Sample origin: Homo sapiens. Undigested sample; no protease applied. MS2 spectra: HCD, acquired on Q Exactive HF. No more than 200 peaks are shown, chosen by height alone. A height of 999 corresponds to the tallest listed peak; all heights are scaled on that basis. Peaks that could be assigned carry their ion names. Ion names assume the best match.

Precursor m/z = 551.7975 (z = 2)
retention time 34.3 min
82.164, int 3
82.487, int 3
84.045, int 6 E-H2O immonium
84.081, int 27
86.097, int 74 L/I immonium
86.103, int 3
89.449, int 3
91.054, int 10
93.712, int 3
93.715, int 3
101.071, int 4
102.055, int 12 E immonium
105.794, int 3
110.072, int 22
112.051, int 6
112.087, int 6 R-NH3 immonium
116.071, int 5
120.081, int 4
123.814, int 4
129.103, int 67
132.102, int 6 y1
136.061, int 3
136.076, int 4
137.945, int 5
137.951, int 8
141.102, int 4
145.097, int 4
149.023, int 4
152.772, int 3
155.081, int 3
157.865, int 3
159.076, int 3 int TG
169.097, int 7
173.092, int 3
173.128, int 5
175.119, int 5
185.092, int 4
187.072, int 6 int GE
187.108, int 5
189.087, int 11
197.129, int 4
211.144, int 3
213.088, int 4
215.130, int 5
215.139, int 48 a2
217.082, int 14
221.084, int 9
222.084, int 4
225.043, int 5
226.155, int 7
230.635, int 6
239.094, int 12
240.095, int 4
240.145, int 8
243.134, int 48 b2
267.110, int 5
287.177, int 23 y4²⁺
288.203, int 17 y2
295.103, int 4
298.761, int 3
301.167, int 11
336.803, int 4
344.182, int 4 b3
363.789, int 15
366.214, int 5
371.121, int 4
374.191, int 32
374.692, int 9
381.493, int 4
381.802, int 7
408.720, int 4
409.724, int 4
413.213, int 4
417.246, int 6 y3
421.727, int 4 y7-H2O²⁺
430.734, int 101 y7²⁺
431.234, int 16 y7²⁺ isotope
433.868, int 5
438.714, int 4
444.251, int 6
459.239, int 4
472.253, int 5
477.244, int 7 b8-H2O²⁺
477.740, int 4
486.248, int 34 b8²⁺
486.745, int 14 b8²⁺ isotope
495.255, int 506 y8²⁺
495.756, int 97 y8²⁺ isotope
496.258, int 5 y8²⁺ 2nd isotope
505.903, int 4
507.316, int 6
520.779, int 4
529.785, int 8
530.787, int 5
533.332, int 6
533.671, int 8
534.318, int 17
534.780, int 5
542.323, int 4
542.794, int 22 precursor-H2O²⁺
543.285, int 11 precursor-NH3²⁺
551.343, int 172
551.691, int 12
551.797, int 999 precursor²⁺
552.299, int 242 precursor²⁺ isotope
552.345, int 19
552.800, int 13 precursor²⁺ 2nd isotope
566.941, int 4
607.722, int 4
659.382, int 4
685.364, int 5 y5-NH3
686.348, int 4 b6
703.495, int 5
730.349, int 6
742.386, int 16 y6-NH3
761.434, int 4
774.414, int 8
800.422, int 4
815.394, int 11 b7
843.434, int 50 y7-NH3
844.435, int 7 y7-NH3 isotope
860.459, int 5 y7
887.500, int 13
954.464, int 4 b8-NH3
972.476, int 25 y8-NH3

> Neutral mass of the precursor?
Computed: 1101.580 Da. Method: (m/z − 1.00728) × 2.

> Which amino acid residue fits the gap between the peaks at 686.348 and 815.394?
The residue matching the gap of 129.046 is glutamate (E), residue mass 129.043.

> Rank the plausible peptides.
IETGERERL, probability 98%

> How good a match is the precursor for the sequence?
Computed m/z 551.7962, giving +2.4 ppm error.